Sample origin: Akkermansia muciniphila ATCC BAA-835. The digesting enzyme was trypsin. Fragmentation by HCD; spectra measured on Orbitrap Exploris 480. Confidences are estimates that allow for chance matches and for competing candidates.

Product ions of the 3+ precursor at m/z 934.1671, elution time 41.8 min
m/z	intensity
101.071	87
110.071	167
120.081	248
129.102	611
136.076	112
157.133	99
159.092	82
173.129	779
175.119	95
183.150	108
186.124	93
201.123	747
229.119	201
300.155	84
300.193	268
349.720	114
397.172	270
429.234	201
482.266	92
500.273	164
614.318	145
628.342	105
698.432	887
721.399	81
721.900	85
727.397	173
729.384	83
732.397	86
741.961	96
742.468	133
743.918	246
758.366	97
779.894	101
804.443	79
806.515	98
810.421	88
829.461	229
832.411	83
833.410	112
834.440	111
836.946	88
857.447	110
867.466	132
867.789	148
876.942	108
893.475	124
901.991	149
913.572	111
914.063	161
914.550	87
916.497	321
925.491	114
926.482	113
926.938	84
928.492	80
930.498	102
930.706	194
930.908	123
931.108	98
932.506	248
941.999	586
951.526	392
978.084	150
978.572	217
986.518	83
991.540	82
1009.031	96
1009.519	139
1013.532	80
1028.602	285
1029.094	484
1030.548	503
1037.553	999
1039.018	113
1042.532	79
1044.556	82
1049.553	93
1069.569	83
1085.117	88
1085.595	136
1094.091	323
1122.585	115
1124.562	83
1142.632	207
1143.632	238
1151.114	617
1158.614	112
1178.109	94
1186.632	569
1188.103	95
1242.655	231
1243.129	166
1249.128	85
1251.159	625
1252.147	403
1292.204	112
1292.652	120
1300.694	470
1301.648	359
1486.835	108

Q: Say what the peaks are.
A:
101.071,imm Q
120.081,imm F
129.102,y1-18
173.129,a2
201.123,b2
229.119,internal VE
300.155,internal VEA
300.193,b3
349.720,y6^2+
429.234,b4
482.266,b5-18
500.273,b5
614.318,b6
698.432,y6
721.900,y13^2+
727.397,b7
779.894,b15^2+
829.461,y7
834.440,y23^3+
867.466,y24^3+
893.475,y16-17^2+
901.991,y16^2+
916.497,y8
928.492,p-17^3+
951.526,y17^2+
986.518,b19^2+
1009.031,y18^2+
1013.532,y9-17
1030.548,y9
1037.553,y19^2+
1094.091,y20^2+
1143.632,y10
1151.114,y21^2+
1178.109,y22-17^2+
1186.632,y22^2+
1242.655,y23-17^2+
1251.159,y23^2+
1300.694,y24^2+

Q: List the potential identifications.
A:
* SIVEANIGDVGRFAEVLNSMPAVRQK	almost certain, 99%